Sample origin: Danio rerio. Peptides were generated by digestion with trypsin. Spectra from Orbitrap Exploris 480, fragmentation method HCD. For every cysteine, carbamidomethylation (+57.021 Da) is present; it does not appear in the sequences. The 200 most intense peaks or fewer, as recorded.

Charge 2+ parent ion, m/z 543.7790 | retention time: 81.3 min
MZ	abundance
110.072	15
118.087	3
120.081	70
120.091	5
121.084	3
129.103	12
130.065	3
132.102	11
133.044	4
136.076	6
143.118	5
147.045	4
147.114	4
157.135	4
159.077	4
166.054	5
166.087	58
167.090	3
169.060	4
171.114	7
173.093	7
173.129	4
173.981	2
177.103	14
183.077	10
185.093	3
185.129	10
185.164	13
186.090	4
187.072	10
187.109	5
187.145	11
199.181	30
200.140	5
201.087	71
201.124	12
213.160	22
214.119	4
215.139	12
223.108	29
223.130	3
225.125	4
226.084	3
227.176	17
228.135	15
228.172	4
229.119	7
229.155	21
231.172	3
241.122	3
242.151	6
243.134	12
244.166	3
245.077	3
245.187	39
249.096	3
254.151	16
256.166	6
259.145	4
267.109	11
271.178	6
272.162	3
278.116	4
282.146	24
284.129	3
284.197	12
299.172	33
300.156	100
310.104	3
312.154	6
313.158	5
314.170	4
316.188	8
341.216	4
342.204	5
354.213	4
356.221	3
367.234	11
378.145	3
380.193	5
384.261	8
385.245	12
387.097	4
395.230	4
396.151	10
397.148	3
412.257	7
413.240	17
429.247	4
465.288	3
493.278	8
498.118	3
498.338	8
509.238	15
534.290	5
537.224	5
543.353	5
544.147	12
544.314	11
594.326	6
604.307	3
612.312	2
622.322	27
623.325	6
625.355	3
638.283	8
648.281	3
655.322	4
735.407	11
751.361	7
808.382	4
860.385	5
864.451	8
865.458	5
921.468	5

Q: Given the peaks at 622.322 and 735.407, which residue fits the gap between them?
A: The residue mass of leucine or isoleucine (L/I) is 113.084, which matches the gap of 113.085.

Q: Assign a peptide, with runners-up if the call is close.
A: LIEHELEGF
ID confidence: very strong, 99%

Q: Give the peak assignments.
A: 110.072 (H immonium) | 120.081 (F immonium) | 121.084 (F immonium M+1) | 166.087 (y1) | 167.090 (y1 M+1) | 199.181 (a2) | 223.108 (y2) | 227.176 (b2) | 282.146 (int(LEG-H2O)) | 300.156 (int(LEG)) | 356.221 (b3) | 380.193 (int(IEH)) | 396.151 (int(EHE)) | 493.278 (b4) | 509.238 (int(IEHE)) | 594.326 (a5) | 604.307 (b5-H2O) | 622.322 (b5) | 623.325 (b5 M+1) | 735.407 (b6) | 860.385 (y7) | 864.451 (b7) | 865.458 (b7 M+1) | 921.468 (b8)